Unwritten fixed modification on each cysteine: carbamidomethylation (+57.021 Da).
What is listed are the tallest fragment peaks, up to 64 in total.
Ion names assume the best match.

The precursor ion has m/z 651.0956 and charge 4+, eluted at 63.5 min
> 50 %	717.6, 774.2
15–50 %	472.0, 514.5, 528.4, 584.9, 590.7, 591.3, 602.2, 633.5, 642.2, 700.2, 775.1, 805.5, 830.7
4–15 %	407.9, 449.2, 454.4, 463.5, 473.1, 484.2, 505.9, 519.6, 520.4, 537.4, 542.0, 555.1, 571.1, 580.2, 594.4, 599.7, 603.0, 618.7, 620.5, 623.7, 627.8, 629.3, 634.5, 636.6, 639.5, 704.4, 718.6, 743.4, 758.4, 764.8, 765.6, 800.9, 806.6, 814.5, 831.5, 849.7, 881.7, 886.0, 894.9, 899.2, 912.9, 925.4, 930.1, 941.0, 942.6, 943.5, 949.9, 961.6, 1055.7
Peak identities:
591.3,y6
704.4,y7 +L
805.5,y8 +T
961.6,y10 +GV
602.2,y12^2 +NK
717.6,y14^2 +DD
774.2,y15^2 +I
830.7,y16^2 +I
930.1,y18^2 +AQ
743.4,b6
814.5,b7 +A
942.6,b8 +Q
472.0,b8^2
1055.7,b9 +I
528.4,b9^2
584.9,b10^2 +I
700.2,b12^2 +DD
899.2,b16^2
943.5,y10-H2O
449.2,b4-H2O
633.5,b17^3 or b11-H2O^2
806.6,y8+i
ID: SNKHIYAQIIDDNKGVTLAQASSK
ID confidence: 99%
Alternatives: none found
PTMs: none
Chemical formula: C112H185N33O38
Monoisotopic mass: 2600.3558 Da
Precursor error: -1.0 ppm
Share of listed intensity explained: 59%
Bonds covered: 10 of 23
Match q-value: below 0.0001
Protein: Large ribosomal subunit protein uL18 (rplR, A6QJ76)
Residues: 36-59
Measured neutral mass: 2600.353 Da
Order not shown by the fragments: S1-Y6, N13-K14, G15-V16, A19-K24

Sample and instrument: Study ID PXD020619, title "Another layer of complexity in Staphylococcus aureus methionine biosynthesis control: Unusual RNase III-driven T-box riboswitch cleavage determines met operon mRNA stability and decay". The biological material was derived from Staphylococcus aureus subsp. aureus str. Newman. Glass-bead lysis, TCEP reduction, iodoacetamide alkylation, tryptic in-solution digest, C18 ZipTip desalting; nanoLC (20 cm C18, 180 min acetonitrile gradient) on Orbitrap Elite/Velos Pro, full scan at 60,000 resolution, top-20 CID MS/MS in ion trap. Proteins were subjected to digestion with trypsin. The fragmentation method was CID. Fragment tolerance: 0.5 m/z.